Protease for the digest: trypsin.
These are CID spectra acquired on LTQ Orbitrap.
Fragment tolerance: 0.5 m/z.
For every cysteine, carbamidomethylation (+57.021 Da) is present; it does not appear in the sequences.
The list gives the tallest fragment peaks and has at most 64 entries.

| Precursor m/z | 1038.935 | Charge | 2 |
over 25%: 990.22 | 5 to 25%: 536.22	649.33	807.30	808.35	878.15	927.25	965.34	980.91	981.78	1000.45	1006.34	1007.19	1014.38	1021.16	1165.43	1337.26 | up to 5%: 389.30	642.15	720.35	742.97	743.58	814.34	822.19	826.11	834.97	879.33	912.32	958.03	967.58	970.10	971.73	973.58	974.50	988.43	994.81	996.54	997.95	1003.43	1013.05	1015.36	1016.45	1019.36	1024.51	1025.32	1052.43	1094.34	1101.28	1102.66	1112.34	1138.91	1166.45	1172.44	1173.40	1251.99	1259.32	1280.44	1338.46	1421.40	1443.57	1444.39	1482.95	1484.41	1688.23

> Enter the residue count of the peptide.
A total of 19 residues.

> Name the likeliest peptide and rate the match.
YFDS[Phospho]FGDLSSASAIM[Oxidation]GNAK (secure)

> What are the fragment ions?
536.22 = y5, 649.33 = y6, 720.35 = y7, 807.30 = y8, 878.15 = y9, 965.34 = y10, 1052.43 = y11, 1165.43 = y12, 1280.44 = y13, 742.97 = y15^2+, 912.32 = b7, 1025.32 = b8, 1112.34 = b9, 642.15 = b5-H3PO4, 814.34 = b7-H3PO4, 927.25 = b8-H3PO4, 1014.38 = b9-H3PO4, 1094.34 = b9-H2O, 1101.28 = b10-H3PO4, 1172.44 = b11-H3PO4, 1259.32 = b12-H3PO4, 1443.57 = b14-H3PO4, 990.22 = prec-H3PO4^2+, 808.35 = y8 isotope, 879.33 = y9 isotope, 1015.36 = b9-H3PO4 isotope, 1166.45 = y12 isotope, 1173.40 = b11-H3PO4 isotope, 1444.39 = b14-H3PO4 isotope

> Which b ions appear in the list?
b7, b8 and b9.

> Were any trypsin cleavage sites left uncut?
Count: 0.

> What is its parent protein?
Hemoglobin subunit beta-1 (Hbb-b1, P02088), residues 42 to 60 (other genes whose proteins hold it: 3).